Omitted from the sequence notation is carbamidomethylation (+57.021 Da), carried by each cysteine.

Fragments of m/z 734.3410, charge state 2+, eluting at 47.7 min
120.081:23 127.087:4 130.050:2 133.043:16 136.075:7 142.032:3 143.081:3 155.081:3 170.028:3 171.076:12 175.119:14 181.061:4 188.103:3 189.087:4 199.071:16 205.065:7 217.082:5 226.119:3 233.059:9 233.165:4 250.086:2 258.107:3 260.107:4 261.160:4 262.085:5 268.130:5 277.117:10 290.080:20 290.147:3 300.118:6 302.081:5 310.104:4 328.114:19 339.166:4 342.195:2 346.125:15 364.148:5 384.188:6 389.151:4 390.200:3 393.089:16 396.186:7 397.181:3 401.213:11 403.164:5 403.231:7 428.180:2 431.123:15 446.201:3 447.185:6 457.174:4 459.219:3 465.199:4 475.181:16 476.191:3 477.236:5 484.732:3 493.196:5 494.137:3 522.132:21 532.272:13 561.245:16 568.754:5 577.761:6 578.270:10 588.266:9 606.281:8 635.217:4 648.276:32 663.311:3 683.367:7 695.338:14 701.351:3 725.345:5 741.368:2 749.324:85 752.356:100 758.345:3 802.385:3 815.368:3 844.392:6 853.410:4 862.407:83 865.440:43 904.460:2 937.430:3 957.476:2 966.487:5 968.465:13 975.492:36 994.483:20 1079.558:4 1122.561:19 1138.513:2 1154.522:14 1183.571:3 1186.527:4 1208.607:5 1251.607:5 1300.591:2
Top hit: ESEFLLTSCPER (confidence 0.99)
Elemental formula: C62H98N16O23S
Precursor error: -2.5 ppm
Matched intensity: 48%
Protein: IgG receptor FcRn large subunit p51 (Fcgrt, P13599)
Protein's organism: Rattus norvegicus
Observed mass: 1466.667 Da
Residues whose order the peaks leave open: E1-S2, P10-E11
Labelled peaks:
y6 749.324
y7 862.407
y8 975.492
y5 648.276
Imm-F 120.081
y9 1122.561
b3-H2O 328.114
b4-H2O 475.181
y4 561.245
b2-H2O 199.071
Imm-C(cam) 133.043
b3 346.125
y1 175.119
y3 401.213
EF internal 277.117
b5-H2O 588.266
b5 606.281
y3-NH3 384.188
y7-H2O 844.392
SEF internal 364.148
b4 493.196
b2 217.082
SEFL internal 477.236
y10 1251.607
a4 465.199
a2 189.087
FL internal 261.160
FL-CO internal 233.165
EFL internal 390.200
b6-H2O 701.351
y8-H2O 957.476

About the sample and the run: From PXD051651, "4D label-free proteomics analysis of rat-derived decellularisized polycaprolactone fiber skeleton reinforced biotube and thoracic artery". This sample is of Rattus norvegicus origin. Sample conditions: material: decellularized polycaprolactone fiber reinforced biotube. Proteins were proteolysed with trypsin. Fragmentation was carried out by HCD, with Orbitrap Fusion as the instrument.